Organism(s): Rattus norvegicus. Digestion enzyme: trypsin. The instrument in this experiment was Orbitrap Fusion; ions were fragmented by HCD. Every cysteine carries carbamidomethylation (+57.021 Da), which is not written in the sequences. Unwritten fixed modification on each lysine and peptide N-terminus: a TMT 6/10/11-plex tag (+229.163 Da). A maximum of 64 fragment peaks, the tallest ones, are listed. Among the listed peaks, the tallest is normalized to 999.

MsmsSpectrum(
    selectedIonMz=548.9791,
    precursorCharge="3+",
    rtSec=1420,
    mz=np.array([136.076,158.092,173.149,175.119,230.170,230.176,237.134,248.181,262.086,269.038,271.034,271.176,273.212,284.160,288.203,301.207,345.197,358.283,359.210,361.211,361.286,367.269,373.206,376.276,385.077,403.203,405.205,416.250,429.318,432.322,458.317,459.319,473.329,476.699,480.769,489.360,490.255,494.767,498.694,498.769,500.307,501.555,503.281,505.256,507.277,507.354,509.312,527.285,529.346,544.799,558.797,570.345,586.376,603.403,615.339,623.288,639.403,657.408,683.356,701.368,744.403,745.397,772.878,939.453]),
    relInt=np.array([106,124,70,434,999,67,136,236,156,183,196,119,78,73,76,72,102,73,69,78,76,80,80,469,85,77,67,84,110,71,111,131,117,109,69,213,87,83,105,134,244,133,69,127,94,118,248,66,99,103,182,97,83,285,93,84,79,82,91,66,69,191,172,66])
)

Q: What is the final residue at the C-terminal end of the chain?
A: That is arginine (R).

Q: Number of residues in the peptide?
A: The peptide has 13 residues.

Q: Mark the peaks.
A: [(158.092, "y1-NH3"), (175.119, "y1"), (230.170, "intact tag"), (271.176, "y2-NH3"), (288.203, "y2"), (373.206, "b4++"), (494.767, "b7++"), (529.346, "y5"), (558.797, "b8++"), (615.339, "b9++"), (657.408, "y6")]

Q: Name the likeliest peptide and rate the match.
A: TREETAAQLAGLR - 0.99

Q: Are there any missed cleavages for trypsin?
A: 1 found, after R2.

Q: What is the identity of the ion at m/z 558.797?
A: At m/z 558.797 the ion is b8++, which denotes the first 8 residues (TREETAAQ), charge 2+.

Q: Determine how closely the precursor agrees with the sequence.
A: Theoretical m/z = 548.9792, thus error = -0.2 ppm.

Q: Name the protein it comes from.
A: Polycystin-2 (Pkd2, A6K5R6), residues 396 to 408.